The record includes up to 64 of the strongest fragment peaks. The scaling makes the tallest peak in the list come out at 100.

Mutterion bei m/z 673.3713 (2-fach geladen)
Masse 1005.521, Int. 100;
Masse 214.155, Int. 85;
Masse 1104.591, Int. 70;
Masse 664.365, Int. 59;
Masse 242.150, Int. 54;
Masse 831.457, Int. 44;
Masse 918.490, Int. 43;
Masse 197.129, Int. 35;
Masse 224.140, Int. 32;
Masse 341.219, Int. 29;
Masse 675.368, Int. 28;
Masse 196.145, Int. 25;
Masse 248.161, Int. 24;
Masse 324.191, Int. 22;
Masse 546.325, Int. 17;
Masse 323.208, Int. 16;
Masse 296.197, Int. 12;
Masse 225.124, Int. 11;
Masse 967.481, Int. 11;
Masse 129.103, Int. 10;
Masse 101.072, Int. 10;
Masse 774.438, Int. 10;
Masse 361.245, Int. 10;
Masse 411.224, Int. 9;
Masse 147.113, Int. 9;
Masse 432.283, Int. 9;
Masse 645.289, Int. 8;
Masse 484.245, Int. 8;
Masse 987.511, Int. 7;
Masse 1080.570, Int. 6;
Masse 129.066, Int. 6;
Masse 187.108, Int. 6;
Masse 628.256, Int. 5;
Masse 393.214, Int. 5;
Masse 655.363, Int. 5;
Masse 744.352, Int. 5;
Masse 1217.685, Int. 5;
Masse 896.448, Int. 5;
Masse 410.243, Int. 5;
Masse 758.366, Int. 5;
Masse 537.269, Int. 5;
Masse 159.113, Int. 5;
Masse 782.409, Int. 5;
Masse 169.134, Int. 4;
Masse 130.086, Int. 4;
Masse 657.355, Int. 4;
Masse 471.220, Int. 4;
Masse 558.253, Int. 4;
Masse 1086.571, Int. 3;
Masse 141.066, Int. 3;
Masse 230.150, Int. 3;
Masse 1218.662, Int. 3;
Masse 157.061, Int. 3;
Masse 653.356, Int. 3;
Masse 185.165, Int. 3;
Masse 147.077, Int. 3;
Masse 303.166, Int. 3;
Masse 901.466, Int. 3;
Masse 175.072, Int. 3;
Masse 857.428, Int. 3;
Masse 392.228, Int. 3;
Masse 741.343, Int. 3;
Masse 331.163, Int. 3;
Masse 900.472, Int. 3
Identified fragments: 147.113 -> y1+ +K | 248.161 -> y2+ +T | 361.245 -> y3+ +L | 432.283 -> y4+ +A | 546.325 -> y5+ +N | 675.368 -> y6+ +E | 774.438 -> y7+ +V | 831.457 -> y8+ +G | 918.490 -> y9+ +S | 1005.521 -> y10+ +S | 1104.591 -> y11+ +V | 1217.685 -> y12+ +L | 242.150 -> b2+ +QL | 341.219 -> b3+ +V | 129.103 -> y1-H2O+ | 130.086 -> y1-NH3+ | 230.150 -> y2-H2O+ | 657.355 -> y6-H2O+ | 900.472 -> y9-H2O+ | 901.466 -> y9-NH3+ | 987.511 -> y10-H2O+ | 1086.571 -> y11-H2O+ | 224.140 -> b2-H2O+ | 225.124 -> b2-NH3+ | 323.208 -> b3-H2O+ | 324.191 -> b3-NH3+ | 410.243 -> b4-H2O+ | 411.224 -> b4-NH3+ | 653.356 -> b7-H2O+ | 782.409 -> b8-H2O+ | 896.448 -> b9-H2O+ | 967.481 -> b10-H2O+ | 1080.570 -> b11-H2O+ | 101.072 -> a1+ | 214.155 -> a2+ | 664.365 -> prec-H2O++ | 147.077 -> internal SS-CO | 157.061 -> internal SS-H2O | 159.113 -> internal VS-CO | 175.072 -> internal SS | 187.108 -> internal VS | 331.163 -> internal VSSG
Candidate sequences:
#1 QLVSSGVENALTK (prob. 0.99)
PTMs: none; Chemical formula: C57H100N16O21; Mass error: +2.3 ppm; Share of listed intensity explained: 83%; Bonds covered: 12 of 12; Taxon: Homo sapiens

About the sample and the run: Sample: Homo sapiens. The data were collected using HCD fragmentation.